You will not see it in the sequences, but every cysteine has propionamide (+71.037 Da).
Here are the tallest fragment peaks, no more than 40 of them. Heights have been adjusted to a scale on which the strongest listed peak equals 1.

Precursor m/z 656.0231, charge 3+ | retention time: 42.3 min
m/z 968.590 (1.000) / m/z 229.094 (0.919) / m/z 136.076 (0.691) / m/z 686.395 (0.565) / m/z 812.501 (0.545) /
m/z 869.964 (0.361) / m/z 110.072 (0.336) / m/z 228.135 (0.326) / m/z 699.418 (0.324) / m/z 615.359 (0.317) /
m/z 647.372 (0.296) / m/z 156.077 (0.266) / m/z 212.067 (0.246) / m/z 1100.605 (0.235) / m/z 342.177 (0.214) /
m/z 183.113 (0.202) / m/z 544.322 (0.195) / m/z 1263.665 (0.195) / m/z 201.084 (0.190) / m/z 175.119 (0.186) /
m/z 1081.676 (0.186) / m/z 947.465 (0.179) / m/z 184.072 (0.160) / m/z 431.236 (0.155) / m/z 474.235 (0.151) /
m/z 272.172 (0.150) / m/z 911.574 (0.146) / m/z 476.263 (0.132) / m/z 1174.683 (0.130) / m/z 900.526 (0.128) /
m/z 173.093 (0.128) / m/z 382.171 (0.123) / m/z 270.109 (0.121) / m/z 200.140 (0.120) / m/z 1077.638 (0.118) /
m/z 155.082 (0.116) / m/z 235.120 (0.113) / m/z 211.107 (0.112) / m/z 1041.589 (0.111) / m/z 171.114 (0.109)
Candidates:
* INPGLAHYAETIAALQQR	0.99
Explained intensity: 39%
Bonds covered: 9 of 17
Residues whose order the peaks leave open: I1-N2, P3-H7, A9-E10, T11-I12
Annotated peaks:
110.072 Imm-H
136.076 Imm-Y
175.119 y1
200.140 a2
211.107 b2-NH3
228.135 b2
431.236 y3
476.263 int(PGLAH)
544.322 y4
615.359 y5
686.395 y6
869.964 y16 2+
900.526 y8
1100.605 y10
1263.665 y11

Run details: Protease for the digest: trypsin. Which instrument? Q Exactive.